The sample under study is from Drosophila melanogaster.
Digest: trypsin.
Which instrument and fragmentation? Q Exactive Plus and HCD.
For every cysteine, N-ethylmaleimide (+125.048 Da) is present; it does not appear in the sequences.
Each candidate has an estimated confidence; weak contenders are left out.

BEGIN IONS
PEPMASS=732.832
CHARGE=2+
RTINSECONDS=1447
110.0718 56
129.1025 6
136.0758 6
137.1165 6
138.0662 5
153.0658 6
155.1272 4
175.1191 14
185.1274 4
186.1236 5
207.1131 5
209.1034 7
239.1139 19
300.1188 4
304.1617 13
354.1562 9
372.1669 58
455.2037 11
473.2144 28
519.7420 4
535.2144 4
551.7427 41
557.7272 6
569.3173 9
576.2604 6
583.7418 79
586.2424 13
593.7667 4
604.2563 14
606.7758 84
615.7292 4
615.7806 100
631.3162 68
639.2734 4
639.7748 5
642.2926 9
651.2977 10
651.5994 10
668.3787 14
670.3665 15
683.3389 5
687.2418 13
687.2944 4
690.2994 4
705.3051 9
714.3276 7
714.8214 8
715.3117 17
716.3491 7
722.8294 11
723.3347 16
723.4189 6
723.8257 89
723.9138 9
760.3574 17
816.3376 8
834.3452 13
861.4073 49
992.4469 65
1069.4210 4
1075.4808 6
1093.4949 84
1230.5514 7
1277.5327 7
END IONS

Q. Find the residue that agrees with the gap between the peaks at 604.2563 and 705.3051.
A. Observed 101.0488, residue mass 101.0477, matched to threonine (T).

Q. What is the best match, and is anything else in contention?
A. YAHTMTEPSTGNR
How sure: 99%
Not ruled out: none found

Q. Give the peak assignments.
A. 110.0718 (imm. H), 136.0758 (imm. Y), 175.1191 (y1+), 207.1131 (a2+), 209.1034 (internal AH), 239.1139 (internal HT), 354.1562 (b3-H2O+), 372.1669 (b3+), 455.2037 (b4-H2O+), 473.2144 (b4+), 576.2604 (a5+), 586.2424 (b5-H2O+), 604.2563 (b5+), 606.7758 (y11-H2O++), 615.7806 (y11++), 631.3162 (y6+), 642.2926 (y12-H2O++), 651.2977 (y12++), 687.2944 (b6-H2O+), 705.3051 (b6+), 723.8257 (prec-H2O++), 760.3574 (y7+), 816.3376 (b7-H2O+), 834.3452 (b7+), 861.4073 (y8+), 992.4469 (y9+), 1075.4808 (y10-H2O+), 1093.4949 (y10+), 1230.5514 (y11+)

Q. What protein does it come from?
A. Actin-histidine N-methyltransferase (Setd3, Q9W3U1), residues 257 to 269.

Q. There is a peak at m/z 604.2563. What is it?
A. The ion b5+ gives the peak at m/z 604.2563; it corresponds to the first 5 residues (YAHTM), charge 1+.

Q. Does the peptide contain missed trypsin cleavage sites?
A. Count: 0.